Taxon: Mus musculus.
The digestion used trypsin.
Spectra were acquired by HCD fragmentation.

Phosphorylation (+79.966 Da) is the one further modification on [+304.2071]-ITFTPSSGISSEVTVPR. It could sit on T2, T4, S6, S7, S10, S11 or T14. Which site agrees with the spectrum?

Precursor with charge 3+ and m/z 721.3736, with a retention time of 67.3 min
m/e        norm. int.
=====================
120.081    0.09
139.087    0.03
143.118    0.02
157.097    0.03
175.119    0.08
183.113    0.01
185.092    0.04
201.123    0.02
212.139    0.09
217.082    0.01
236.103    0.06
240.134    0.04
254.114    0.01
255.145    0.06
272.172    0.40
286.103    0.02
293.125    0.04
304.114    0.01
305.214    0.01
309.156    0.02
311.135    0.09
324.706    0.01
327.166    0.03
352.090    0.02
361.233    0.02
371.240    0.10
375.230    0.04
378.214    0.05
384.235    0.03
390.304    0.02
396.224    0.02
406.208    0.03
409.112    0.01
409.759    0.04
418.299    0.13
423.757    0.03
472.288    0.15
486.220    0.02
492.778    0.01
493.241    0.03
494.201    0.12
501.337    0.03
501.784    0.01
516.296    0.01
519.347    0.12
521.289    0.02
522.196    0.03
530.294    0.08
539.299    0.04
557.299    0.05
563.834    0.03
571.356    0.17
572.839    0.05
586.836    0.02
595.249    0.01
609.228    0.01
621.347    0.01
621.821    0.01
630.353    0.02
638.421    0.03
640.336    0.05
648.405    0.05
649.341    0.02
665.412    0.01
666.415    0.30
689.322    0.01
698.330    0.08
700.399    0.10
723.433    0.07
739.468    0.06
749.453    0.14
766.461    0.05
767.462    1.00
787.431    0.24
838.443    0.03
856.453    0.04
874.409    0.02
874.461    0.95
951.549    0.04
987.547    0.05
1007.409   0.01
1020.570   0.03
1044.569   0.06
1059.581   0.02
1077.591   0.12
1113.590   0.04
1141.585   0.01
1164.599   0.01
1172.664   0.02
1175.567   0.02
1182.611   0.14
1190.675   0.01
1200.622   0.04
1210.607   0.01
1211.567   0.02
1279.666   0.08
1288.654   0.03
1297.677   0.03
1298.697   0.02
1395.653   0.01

Take b6 at 951.549 and y11 at 1211.567: this evidence fits S7 and not S6. Placement on S7 fits y13(2+) at 698.330, b4 at 767.462 and b6 at 951.549; placement on T4 does not. Fits S7, not S10: y8 at 874.461, y9 at 987.547 and y10 at 1044.569. The modified site is S7, giving [+304.2071]-ITFTPSS[+79.9663]GISSEVTVPR.

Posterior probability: 99%
Interpreted peaks:
mz,ion
175.119,y1
272.172,y2
371.240,y3
472.288,y4
571.356,y5
700.399,y6
787.431,y7
874.461,y8
987.547,y9
1044.569,y10
1211.567,y11
1395.653,y13
698.330,y13(2+)
418.299,b1
519.347,b2
666.415,b3
767.462,b4
951.549,b6
1175.567,b8
1288.654,b9
255.145,y2-NH3
856.453,y8-H2O
1113.590,y11-H3PO4
557.299,y11-H3PO4(2+)
1200.622,y12-H3PO4
1297.677,y13-H3PO4
649.341,y13-H3PO4(2+)
689.322,y13-H2O(2+)
501.337,b2-H2O
648.405,b3-H2O
749.453,b4-H2O
1020.570,b7-H3PO4
1077.591,b8-H3PO4
1190.675,b9-H3PO4
390.304,a1
638.421,a3
739.468,a4
157.097,int. PS-CO
183.113,int. IS-H2O
185.092,int. PS
201.123,int. IS
217.082,int. SE
286.103,int. SSE-H2O
304.114,int. SSE
352.090,int. PSS[+79.9663]
409.112,int. PSS[+79.9663]G
522.196,int. PSS[+79.9663]GI
609.228,int. PSS[+79.9663]GIS
120.081,imm F
305.214,tag ion